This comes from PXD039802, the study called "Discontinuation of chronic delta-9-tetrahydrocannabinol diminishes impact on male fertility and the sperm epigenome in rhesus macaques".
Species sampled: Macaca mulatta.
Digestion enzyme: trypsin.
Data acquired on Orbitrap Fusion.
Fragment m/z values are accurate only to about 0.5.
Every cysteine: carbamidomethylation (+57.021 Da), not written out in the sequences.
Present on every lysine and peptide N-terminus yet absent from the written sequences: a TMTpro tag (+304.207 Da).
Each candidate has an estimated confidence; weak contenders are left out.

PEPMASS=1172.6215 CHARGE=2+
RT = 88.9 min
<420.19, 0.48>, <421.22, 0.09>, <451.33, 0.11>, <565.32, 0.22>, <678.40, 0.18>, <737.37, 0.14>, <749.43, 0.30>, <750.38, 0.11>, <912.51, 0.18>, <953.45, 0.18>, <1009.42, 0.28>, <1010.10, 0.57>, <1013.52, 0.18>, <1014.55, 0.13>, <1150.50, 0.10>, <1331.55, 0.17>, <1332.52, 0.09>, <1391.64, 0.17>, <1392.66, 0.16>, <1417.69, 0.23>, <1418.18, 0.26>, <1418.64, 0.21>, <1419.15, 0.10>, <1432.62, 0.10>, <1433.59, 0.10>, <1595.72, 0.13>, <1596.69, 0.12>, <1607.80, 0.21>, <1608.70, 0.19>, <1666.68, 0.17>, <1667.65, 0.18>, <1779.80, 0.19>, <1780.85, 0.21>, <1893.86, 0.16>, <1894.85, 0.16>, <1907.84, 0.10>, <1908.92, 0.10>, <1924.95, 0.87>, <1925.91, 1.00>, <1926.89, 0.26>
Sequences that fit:
1) N[Deamidated]GFISESQYTYALNK	near certain, 98%
Modified residues: deamidation on N1
Elemental formula: C94[13C]14H164N20[15N]4O33
Monoisotopic mass: 2343.2244 Da
Error: +1.7 ppm
Share of listed intensity explained: 78%
Bond coverage: 9 of 14
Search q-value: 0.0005
Precursor neutral mass: 2343.228 Da
Marked peaks: 451.33 [y1]; 565.32 [y2]; 678.40 [y3]; 749.43 [y4]; 912.51 [y5]; 1013.52 [y6]; 1391.64 [y9]; 1607.80 [y11]; 1924.95 [y14]; 420.19 [b1]; 737.37 [b4]; 953.45 [b6]; 1331.55 [b9]; 1432.62 [b10]; 1595.72 [b11]; 1666.68 [b12]; 1779.80 [b13]; 1893.86 [b14]; 1907.84 [y14-NH3]; 1150.50 [b8-H2O]; 421.22 [b1 13C]; 750.38 [y4 13C]; 1014.55 [y6 13C]; 1332.52 [b9 13C]; 1392.66 [y9 13C]; 1433.59 [b10 13C]; 1596.69 [b11 13C]; 1608.70 [y11 13C]; 1667.65 [b12 13C]; 1780.85 [b13 13C]; 1894.85 [b14 13C]; 1908.92 [y14-NH3 13C]; 1925.91 [y14 13C]